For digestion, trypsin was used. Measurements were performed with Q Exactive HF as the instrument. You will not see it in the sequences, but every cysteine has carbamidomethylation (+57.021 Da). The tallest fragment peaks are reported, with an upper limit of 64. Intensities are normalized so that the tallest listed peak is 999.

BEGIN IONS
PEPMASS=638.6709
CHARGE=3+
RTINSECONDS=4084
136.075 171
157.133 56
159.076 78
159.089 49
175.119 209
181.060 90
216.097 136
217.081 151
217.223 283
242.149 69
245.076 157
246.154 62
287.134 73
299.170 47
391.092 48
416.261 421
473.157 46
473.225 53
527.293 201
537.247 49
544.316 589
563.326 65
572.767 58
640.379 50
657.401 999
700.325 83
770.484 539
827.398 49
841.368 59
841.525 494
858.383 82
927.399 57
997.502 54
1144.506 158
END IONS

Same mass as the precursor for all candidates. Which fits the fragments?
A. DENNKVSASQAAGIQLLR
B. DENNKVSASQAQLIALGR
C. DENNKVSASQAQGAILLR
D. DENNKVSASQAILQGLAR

The answer is D, DENNKVSASQAILQGLAR. Counting the matched b and y ions gives 11 for A, 12 for B, 11 for C and 15 for D.

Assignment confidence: very high
Peak identities:
SA internal: 159.076
y1: 175.119
SQ internal: 216.097
a2: 217.081
LQ internal: 242.149
b2: 245.076
y2: 246.154
ASQ internal: 287.134
LQG internal: 299.170
y4: 416.261
b4: 473.157
b9^2: 473.225
y5-17: 527.293
b10^2: 537.247
y5: 544.316
b11^2: 572.767
y6-17: 640.379
y6: 657.401
b6: 700.325
y7: 770.484
b8-17: 841.368
y8: 841.525
b8: 858.383
b9-18: 927.399
b11: 1144.506